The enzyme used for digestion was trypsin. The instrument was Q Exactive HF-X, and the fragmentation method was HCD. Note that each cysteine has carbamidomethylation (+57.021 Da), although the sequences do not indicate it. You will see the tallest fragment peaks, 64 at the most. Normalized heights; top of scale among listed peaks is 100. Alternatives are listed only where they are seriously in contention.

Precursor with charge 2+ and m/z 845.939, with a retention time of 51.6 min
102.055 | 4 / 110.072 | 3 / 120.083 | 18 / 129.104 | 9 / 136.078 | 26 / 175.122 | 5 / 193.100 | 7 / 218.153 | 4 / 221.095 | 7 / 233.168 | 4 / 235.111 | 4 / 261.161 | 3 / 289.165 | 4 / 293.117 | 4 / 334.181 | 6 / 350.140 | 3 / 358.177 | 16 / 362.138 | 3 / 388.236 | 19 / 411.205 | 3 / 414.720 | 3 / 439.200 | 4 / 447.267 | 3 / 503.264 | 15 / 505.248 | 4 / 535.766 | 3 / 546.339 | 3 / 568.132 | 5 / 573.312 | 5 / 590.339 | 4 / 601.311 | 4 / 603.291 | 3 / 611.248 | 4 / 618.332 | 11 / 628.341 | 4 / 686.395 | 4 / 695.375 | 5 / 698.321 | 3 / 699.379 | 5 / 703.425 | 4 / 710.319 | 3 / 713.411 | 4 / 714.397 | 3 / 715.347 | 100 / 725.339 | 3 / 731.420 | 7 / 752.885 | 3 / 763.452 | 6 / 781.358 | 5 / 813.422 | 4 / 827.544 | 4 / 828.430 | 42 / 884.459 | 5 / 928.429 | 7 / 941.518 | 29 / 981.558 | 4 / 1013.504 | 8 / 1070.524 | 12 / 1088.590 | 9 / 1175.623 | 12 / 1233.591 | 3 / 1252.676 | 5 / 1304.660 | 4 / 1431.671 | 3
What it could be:
  SVDHGDVAFPTFSLAK (good, 90%)
Chemical formula: C77H115N19O24
Bond coverage: 8 of 15
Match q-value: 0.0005
Protein's organism: Carnobacterium divergens
Residues the ladder does not order: S1-V2, G5-D6, P10-L14, A15-K16
Peak labels:
102.055 | 4 "unassigned" / 110.072 | 3 "immonium H" / 120.083 | 18 "immonium F" / 129.104 | 9 "y1-H2O" / 136.078 | 26 "unassigned" / 175.122 | 5 "unassigned" / 193.100 | 7 "unassigned" / 218.153 | 4 "y2" / 221.095 | 7 "unassigned" / 233.168 | 4 "unassigned" / 235.111 | 4 "unassigned" / 261.161 | 3 "unassigned" / 289.165 | 4 "unassigned" / 293.117 | 4 "unassigned" / 334.181 | 6 "unassigned" / 350.140 | 3 "unassigned" / 358.177 | 16 "unassigned" / 362.138 | 3 "unassigned" / 388.236 | 19 "unassigned" / 411.205 | 3 "a4" / 414.720 | 3 "unassigned" / 439.200 | 4 "b4" / 447.267 | 3 "unassigned" / 503.264 | 15 "unassigned" / 505.248 | 4 "unassigned" / 535.766 | 3 "unassigned" / 546.339 | 3 "unassigned" / 568.132 | 5 "unassigned" / 573.312 | 5 "unassigned" / 590.339 | 4 "unassigned" / 601.311 | 4 "unassigned" / 603.291 | 3 "unassigned" / 611.248 | 4 "b6" / 618.332 | 11 "y12-NH3++" / 628.341 | 4 "unassigned" / 686.395 | 4 "unassigned" / 695.375 | 5 "y13++" / 698.321 | 3 "unassigned" / 699.379 | 5 "unassigned" / 703.425 | 4 "unassigned" / 710.319 | 3 "b7" / 713.411 | 4 "unassigned" / 714.397 | 3 "unassigned" / 715.347 | 100 "unassigned" / 725.339 | 3 "unassigned" / 731.420 | 7 "unassigned" / 752.885 | 3 "y14++" / 763.452 | 6 "y7" / 781.358 | 5 "b8" / 813.422 | 4 "unassigned" / 827.544 | 4 "unassigned" / 828.430 | 42 "unassigned" / 884.459 | 5 "unassigned" / 928.429 | 7 "b9" / 941.518 | 29 "unassigned" / 981.558 | 4 "y9" / 1013.504 | 8 "unassigned" / 1070.524 | 12 "unassigned" / 1088.590 | 9 "unassigned" / 1175.623 | 12 "unassigned" / 1233.591 | 3 "unassigned" / 1252.676 | 5 "y12" / 1304.660 | 4 "unassigned" / 1431.671 | 3 "unassigned"
Apparently also in the isolation window: GALKEEANAEGYESFIIPDDVGGR, 3+, precursor 846.42. Ions: y1 175.122, y3 289.165, y4 388.236, y5 503.264, b6 628.341, b7 699.379, y7 715.347, b8 813.422, y8 828.430, b9 884.459, y9 941.518, b10 1013.504, b11 1070.524, y10 1088.590, y11 1175.623, b12 1233.591, y12 1304.660